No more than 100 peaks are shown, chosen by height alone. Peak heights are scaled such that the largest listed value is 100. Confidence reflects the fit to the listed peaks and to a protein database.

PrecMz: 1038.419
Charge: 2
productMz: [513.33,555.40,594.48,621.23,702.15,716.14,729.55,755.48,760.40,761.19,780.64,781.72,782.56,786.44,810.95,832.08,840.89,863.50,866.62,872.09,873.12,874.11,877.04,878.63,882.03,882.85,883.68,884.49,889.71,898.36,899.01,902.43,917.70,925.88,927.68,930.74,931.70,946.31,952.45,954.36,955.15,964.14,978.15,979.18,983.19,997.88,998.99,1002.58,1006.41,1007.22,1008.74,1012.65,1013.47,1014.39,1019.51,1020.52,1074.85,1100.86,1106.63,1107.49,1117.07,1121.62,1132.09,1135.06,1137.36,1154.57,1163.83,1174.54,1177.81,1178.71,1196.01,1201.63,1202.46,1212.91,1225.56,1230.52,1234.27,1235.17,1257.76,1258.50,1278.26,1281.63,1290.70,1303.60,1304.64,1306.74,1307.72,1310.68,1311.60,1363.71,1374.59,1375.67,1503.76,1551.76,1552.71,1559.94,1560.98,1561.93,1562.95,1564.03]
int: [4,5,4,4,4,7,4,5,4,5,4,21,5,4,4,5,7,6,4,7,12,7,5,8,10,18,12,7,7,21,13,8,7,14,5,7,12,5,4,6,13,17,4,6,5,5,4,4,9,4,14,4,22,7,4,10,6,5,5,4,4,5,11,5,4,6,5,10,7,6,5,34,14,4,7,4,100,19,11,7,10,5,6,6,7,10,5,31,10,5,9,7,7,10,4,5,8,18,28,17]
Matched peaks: 555.40 (b(6)-H2O), 755.48 (b(8)-H2O), 902.43 (b(9)), 964.14 (b(18)++), 1012.65 (b(10)-H2O), 1013.47 (b(10)-NH3), 1014.39 (b(10)-NH3 isotope), 1174.54 (y(10)), 1177.81 (b(11)), 1178.71 (b(11) isotope), 1303.60 (y(11)), 1306.74 (b(12)), 1307.72 (b(12) isotope), 1363.71 (b(13)), 1374.59 (y(12)), 1375.67 (y(12) isotope), 1503.76 (y(13)), 1551.76 (b(15)), 1552.71 (b(15) isotope)
Sequence: TAETGLEAEKM(+15.99)EGGMEDMM - 0.90 / TAETGLEAEKMEGGM(+15.99)EDMM - 0.10
Modified residues: oxidation on M11; Share of listed intensity explained: 17%; Precursor neutral mass: 2074.823 Da; Stretches of unproven order: T1-L6, K10-M11, G14-M15, E16-M18

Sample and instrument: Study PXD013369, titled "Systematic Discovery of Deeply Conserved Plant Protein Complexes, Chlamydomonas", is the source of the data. The sample originates from Chlamydomonas reinhardtii. Recorded for this sample: run type: fraction series; strain: UTEX 2337 (cell wall-less); material: whole cells; extract: nuclear extract (CelLytic PN kit); method: size exclusion fractionation (BioSep-SEC-s4000), Orbitrap Fusion; fraction: 27. Digest: trypsin. Fragment tolerance: 0.5 m/z.